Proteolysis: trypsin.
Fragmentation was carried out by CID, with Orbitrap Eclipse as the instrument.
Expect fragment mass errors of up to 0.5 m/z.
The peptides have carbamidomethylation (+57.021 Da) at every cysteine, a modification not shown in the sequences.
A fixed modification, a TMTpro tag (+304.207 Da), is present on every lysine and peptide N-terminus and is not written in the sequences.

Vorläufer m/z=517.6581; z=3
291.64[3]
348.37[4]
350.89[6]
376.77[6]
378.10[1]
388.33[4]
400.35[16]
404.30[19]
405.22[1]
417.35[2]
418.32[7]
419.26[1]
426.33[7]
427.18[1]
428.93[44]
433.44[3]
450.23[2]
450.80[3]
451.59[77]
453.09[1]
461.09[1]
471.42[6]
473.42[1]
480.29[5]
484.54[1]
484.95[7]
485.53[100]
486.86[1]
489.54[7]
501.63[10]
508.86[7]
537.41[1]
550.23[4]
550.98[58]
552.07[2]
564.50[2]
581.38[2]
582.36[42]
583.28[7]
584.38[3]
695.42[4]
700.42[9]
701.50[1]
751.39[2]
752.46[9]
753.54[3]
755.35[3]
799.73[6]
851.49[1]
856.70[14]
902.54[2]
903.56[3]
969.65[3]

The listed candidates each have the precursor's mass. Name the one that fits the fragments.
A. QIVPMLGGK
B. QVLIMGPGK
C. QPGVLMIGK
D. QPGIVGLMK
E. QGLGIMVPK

Chosen: D (QPGIVGLMK). Count of matched b and y ions: 3 for A, 2 for B, 5 for C, 14 for D and 2 for E.

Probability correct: 0.99
Interpreted peaks: 291.64 (y2++) | 348.37 (y3++) | 350.89 (b4++) | 376.77 (y4++) | 400.35 (b5++) | 426.33 (y5++) | 428.93 (b6++) | 485.53 (b7++) | 550.98 (b8++) | 582.36 (y2+) | 583.28 (y2+ isotope) | 695.42 (y3+) | 700.42 (b4+) | 701.50 (b4+ isotope) | 752.46 (y4+) | 753.54 (y4+ isotope) | 851.49 (y5+) | 856.70 (b6+) | 969.65 (b7+)